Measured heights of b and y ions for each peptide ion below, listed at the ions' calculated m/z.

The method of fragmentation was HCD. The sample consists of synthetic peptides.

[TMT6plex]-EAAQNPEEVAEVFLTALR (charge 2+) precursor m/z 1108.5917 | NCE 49
175.119  380 y1
288.203  50 y2
359.213  999 b1
430.250  789 b2
460.288  50 y4
501.287  500 b3
573.372  40 y5
629.346  360 b4
720.440  30 y6
743.389  500 b5
819.509  80 y7
840.441  20 b6
969.484  50 b7
1019.588  30 y9
1098.526  80 b8
1118.657  30 y10
1247.699  20 y11
1473.795  40 y13

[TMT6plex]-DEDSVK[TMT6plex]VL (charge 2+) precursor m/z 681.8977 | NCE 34
231.170  40 y2
345.197  370 b1
474.240  200 b2
566.816  999 b6^2+
588.428  280 y3
589.267  849 b3
616.350  609 b7^2+
676.299  290 b4
687.497  100 y4
774.529  430 y5
775.367  290 b5
889.556  90 y6
1018.598  110 y7

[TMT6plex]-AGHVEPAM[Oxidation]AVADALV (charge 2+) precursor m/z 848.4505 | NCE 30
231.170  30 y2
446.248  70 b7^2+
495.288  40 b3
519.766  340 b8^2+
555.284  759 b9^2+
594.356  80 b4
604.818  509 b10^2+
640.337  210 b11^2+
697.850  999 b12^2+
698.350  410 y14^2+
723.399  330 b5
733.369  350 b13^2+
789.911  20 b14^2+
891.489  40 b7
1038.524  30 b8
1109.561  20 b9
1208.630  20 b10
1279.667  10 b11

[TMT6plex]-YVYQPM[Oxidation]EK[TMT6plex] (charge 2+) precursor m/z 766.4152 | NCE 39
375.207  25 y4^2+
376.276  405 y1
393.234  999 b1
492.302  784 b2
505.318  177 y2
655.365  544 b3
749.406  164 y4
783.424  594 b4
1040.528  25 y6

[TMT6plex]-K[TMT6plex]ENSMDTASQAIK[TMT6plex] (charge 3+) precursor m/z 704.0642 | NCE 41
294.218  20 b1^2+
358.739  90 b2^2+
376.276  619 y1
415.760  100 b3^2+
459.276  160 b4^2+
489.360  290 y2
524.797  80 b5^2+
560.397  290 y3
582.310  999 b6^2+
587.428  50 b1
632.834  250 b7^2+
668.353  170 b8^2+
688.456  70 y4
697.861  40 y11^2+
711.869  100 b9^2+
716.471  30 b2
775.488  150 y5
775.898  40 b10^2+
811.416  30 b11^2+
830.514  40 b3
846.525  60 y6
917.546  30 b4
947.572  50 y7
1062.599  30 y8
1163.613  90 b6
1264.661  20 b7
1335.698  20 b8
1422.730  20 b9

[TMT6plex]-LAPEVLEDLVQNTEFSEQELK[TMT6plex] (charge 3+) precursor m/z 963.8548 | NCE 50
343.254  659 b1
376.276  300 y1
414.291  849 b2
489.360  160 y2
511.344  40 b3
618.402  70 y3
640.387  999 b4
739.455  599 b5
746.461  30 y4
852.539  80 b6
962.536  20 y6
981.582  30 b7
1096.609  180 b8

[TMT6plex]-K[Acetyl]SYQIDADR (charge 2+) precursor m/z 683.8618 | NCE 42
175.119  999 y1
290.146  40 y2
361.183  749 y3
389.718  20 b4^2+
400.276  290 b1
476.210  50 y4
487.308  190 b2
589.294  30 y5
650.371  130 b3
717.353  20 y6
778.430  190 b4
880.416  30 y7
891.514  30 b5
967.448  90 y8
1006.541  100 b6
1192.605  50 b8

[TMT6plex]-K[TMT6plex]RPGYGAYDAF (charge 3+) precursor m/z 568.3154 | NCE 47
166.086  999 y1
237.123  90 y2
294.218  30 b1^2+
372.268  60 b2^2+
449.305  30 b4^2+
530.837  50 b5^2+
559.348  240 b6^2+
587.428  40 b1
594.866  100 b7^2+
676.398  30 b8^2+
733.911  80 b9^2+

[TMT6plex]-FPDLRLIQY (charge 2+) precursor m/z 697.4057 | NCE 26
310.140  30 y2
377.239  260 b1
429.755  40 b5^2+
486.297  20 b6^2+
542.839  50 b7^2+
589.318  929 b3
606.869  180 b8^2+
702.402  10 b4
805.493  999 y6
1017.573  300 y8
1084.672  10 b7

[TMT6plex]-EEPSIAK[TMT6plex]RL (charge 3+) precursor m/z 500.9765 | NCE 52
132.102  20 y1
288.203  100 y2
358.753  30 y4^2+
359.213  919 b1
488.255  999 b2
507.337  40 y7^2+
585.308  130 b3
607.363  10 b7^2+
672.340  250 b4
716.498  30 y4
785.424  50 b5
916.614  10 y6
1013.667  20 y7

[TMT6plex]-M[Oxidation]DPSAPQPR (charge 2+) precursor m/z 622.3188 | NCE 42
175.119  100 y1
272.172  110 y2
377.206  20 b1
492.233  60 b2
497.283  80 y4
655.352  110 y6
747.354  40 b5
752.405  999 y7
867.432  40 y8
972.466  30 b7